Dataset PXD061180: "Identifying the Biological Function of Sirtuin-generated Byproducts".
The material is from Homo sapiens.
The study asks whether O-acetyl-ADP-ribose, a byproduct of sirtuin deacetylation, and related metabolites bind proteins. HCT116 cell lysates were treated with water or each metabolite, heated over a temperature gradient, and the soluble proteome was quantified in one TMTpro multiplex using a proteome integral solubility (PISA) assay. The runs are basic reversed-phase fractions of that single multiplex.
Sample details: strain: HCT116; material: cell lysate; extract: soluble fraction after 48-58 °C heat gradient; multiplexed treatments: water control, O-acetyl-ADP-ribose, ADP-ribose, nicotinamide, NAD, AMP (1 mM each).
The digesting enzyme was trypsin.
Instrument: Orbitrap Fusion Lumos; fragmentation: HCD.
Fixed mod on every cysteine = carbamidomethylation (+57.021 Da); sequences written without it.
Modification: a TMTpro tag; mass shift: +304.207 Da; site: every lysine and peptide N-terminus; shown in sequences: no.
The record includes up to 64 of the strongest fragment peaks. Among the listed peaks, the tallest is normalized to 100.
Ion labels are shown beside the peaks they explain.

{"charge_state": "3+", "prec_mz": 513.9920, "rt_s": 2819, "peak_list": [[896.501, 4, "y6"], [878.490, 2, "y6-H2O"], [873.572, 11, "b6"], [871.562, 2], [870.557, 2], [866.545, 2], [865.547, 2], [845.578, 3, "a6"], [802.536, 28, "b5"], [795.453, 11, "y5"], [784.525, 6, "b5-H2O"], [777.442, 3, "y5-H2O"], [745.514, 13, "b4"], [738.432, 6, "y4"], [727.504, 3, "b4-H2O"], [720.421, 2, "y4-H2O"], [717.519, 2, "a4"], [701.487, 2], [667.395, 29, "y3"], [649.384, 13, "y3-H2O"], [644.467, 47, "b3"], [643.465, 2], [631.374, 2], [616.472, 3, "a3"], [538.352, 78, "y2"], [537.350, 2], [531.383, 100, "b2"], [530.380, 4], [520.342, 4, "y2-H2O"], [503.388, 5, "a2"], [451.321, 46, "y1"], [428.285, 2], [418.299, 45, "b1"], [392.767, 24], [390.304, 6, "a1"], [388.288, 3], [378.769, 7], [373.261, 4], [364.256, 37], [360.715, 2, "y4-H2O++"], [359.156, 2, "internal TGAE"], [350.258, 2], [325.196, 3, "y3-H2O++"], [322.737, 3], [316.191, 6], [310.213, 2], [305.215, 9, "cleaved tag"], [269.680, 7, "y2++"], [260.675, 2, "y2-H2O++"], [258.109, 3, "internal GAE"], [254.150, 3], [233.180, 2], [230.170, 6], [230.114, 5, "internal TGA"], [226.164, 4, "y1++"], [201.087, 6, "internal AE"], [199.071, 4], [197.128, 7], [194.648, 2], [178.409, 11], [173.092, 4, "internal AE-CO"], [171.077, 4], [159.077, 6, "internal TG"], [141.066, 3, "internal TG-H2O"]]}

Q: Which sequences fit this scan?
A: LILTGAESK
Reliability: 0.99

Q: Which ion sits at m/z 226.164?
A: The peak at m/z 226.164 is assigned to y1++, which represents the last residue (K), charge 2+.